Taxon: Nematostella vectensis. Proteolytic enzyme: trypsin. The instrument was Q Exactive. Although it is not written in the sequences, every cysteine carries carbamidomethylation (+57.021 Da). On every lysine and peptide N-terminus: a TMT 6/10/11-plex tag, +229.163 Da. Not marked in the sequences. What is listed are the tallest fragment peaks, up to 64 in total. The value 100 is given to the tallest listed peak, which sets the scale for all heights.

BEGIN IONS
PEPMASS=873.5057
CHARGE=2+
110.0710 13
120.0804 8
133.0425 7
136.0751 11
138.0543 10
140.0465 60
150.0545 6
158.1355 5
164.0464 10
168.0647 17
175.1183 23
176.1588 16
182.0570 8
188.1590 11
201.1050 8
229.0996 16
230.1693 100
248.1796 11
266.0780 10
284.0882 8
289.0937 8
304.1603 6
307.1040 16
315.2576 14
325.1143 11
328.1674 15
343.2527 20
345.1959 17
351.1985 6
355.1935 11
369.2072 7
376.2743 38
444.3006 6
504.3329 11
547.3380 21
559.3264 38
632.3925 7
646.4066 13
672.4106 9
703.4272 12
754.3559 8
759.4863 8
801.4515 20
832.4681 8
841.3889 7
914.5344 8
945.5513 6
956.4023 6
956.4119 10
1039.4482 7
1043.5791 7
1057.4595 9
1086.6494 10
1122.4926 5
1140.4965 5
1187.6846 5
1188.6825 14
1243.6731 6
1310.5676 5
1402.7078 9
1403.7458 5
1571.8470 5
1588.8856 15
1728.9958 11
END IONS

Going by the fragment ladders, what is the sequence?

The precursor m/z of 873.5057 at charge 2+ translates to a neutral mass of 1744.997 Da.

y series read C-terminus first; origin at water plus a proton (19.018):
y1 376.2743: +357.2565 = K(+229.16)
y2 504.3329: +128.0586 = Q
y3 632.3925: +128.0596 = Q
y4 703.4272: +71.0347 = A
y5 832.4681: +129.0409 = E
y6 945.5513: +113.0832 = L/I
y8 1187.6846: +242.1333 = a gap (could be E + L/I, in either order)
y10 1403.7458: +216.0612 = a gap (could be D + T, or E + S, in either order)
Taking the last y ion from MH+ leaves 342.26 = L/I with the terminal +229.16

The b series is read from the N-terminus and starts from a proton (1.007):
b1 343.2527: +342.2454 = L/I with the terminal +229.16
b2 444.3006: +101.0479 = T
b3 559.3264: +115.0258 = D
b4 672.4106: +113.0842 = L/I
b5 801.4515: +129.0409 = E
b6 914.5344: +113.0829 = L/I
b7 1043.5791: +129.0447 = E

The peptide LTDLEIEAQQK is the match, with a theoretical mass of 1744.998 Da. Telling L from I takes more than these masses.

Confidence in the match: 99%
Labelled peaks:
376.27  y1
504.33  y2
632.39  y3
703.43  y4
832.47  y5
945.55  y6
1187.68  y8
1403.75  y10
343.25  b1
444.30  b2
559.33  b3
672.41  b4
801.45  b5
914.53  b6
1043.58  b7
315.26  a1
230.17  intact tag